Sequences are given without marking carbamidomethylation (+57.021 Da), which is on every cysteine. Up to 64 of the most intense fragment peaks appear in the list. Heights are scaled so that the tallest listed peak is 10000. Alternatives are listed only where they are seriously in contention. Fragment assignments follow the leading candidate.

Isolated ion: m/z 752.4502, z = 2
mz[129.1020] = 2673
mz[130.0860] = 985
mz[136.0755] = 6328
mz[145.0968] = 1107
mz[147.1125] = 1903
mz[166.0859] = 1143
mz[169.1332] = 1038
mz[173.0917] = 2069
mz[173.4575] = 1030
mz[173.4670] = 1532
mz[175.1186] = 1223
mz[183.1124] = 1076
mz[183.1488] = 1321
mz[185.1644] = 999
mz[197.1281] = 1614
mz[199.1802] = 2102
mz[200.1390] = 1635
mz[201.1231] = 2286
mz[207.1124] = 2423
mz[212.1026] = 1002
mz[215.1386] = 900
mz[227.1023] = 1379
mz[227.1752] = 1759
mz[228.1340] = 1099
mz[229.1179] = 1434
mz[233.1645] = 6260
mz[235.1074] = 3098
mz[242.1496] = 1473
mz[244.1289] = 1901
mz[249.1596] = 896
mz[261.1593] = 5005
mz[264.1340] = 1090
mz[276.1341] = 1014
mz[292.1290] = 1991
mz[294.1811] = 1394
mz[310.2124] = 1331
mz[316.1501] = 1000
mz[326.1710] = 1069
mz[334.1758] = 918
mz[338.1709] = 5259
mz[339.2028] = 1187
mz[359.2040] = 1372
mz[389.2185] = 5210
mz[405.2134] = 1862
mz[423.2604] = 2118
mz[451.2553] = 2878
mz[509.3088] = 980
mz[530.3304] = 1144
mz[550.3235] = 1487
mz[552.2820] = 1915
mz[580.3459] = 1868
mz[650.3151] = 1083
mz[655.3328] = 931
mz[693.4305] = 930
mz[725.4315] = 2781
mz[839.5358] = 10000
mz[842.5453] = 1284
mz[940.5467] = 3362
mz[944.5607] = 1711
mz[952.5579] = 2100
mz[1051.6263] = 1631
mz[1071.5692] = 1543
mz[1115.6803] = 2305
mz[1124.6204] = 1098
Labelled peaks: y1 +K at 147.1125, y5 at 530.3304, y8 +PVI at 839.5358, y10 +YI at 1115.6803, b2 +FL at 261.1593, b3 +Q at 389.2185, b4 +Y at 552.2820, y1-H2O at 129.1020, y1-NH3 at 130.0860, a2 at 233.1645, int. IPV at 310.2124, int. LQY at 405.2134, int. PVIAQ at 509.3088, int. PVIAQA at 580.3459, Imm-Y at 136.0755
Candidate: FLQYIPVIAQAIK - firm
Modifications: none | Elemental formula: C74H118N16O17 | Calculated mass: 1502.8861 Da | Precursor mass error: -0.2 ppm | Matched intensity: 39% | Backbone bonds with an ion: 6 of 12 | Measured neutral mass: 1502.886 Da | Order not fixed by the main ion series: F1-L2, P6-I8, A9-I12

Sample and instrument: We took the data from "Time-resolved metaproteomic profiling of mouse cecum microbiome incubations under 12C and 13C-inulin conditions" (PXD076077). Cleavage enzyme: trypsin. Fragmentation: HCD; instrument: Orbitrap Fusion.